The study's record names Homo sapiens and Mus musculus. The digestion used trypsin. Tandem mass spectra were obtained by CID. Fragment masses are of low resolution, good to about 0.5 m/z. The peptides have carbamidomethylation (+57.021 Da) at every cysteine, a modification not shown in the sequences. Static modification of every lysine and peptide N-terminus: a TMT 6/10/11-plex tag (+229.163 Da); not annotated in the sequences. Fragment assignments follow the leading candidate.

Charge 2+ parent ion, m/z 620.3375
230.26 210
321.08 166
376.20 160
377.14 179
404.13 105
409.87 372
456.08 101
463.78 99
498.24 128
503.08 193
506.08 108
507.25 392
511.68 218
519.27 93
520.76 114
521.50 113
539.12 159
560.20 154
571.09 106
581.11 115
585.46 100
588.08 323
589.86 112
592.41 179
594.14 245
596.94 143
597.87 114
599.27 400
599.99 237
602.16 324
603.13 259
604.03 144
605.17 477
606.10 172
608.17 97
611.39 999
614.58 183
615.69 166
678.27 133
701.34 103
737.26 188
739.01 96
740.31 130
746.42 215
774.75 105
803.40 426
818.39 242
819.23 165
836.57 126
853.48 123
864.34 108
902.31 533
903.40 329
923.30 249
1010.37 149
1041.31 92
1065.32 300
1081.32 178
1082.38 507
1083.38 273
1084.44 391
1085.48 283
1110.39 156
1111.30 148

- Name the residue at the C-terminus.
  The residue is arginine (R).

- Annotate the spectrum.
  737.26: y6
923.30: y8 +SV
404.13: b2 +SS
503.08: b3 +V
560.20: b4 +G
746.42: b5 +W
803.40: b6 +G
902.31: b7 +V
1065.32: b8 +Y
321.08: y2-17
376.20: a2
611.39: prec-18^2
903.40: b7 isotope

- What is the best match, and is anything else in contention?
  SSVGWGVYR [near certain, 99%]